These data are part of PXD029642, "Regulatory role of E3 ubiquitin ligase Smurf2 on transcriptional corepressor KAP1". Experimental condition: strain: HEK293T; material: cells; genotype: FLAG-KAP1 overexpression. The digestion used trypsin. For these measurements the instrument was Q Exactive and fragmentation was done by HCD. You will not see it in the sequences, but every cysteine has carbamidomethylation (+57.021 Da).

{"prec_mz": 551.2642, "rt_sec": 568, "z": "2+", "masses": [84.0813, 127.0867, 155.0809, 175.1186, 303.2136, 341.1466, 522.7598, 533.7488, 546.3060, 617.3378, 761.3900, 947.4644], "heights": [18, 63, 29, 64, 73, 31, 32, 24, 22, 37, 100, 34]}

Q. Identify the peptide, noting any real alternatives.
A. GPGEGSAGGEKR (confident)

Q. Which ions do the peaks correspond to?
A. 761.3900: y8 | 303.2136: y2 | 175.1186: y1 | 127.0867: a2 | 617.3378: y6 | 947.4644: y10 | 522.7598: y11 2+ | 341.1466: b4 | 155.0809: b2 | 546.3060: y5 | 84.0813: imm K-NH3

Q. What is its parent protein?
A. Transcription intermediary factor 1-beta (TRIM28, Q13263), residues 21 to 32.

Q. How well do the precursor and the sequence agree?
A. The m/z should be 551.2678 in theory, so the error is -6.5 ppm.

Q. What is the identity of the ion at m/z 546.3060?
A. Peak m/z 546.3060 -> y5: the last 5 residues (GGEKR), charge 1+.